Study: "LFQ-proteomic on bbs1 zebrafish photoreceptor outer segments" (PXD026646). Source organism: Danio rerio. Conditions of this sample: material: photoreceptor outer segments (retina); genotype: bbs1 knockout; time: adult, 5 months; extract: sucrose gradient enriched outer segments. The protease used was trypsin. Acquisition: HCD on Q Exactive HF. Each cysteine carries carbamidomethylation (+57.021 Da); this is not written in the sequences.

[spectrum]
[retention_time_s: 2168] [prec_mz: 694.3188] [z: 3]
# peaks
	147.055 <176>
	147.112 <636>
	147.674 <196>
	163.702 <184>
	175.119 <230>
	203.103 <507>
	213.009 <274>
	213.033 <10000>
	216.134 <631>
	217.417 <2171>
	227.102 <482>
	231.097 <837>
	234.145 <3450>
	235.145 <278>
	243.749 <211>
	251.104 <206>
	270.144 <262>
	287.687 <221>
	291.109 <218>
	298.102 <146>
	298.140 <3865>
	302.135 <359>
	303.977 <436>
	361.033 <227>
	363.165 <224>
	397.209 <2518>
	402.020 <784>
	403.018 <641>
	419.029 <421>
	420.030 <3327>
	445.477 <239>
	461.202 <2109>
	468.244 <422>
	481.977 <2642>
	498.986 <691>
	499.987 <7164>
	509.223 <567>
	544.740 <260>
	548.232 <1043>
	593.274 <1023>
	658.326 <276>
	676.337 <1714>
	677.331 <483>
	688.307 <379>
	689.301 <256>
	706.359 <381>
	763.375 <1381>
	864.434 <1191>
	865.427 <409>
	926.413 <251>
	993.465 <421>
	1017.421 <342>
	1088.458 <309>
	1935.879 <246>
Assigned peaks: 147.112: y1 | 593.274: y5 | 706.359: y6 | 763.375: y7 | 864.434: y8 | 993.465: y9 | 231.097: b2 | 302.135: b3 | 1017.421: b9 | 509.223: b9 2+ | 1088.458: b10 | 544.740: b10 2+ | 688.307: b13 2+ | 397.209: b4-H2O | 203.103: a2
Putative peptide: TEALKDEDDAETGLTDTEK (99%)
Modified residues: none | Calculated monoisotopic mass: 2079.9332 Da | Error: +0.7 ppm | Matched intensity: 19% | Backbone bonds with an ion: 9 of 18 | Protein match: Synaptotagmin-1a isoform X1 (syt1a, A0AC58J6B9) | Location: 111-129 | Residues the ladder does not order: T1-E2, L4-D9, T15-E18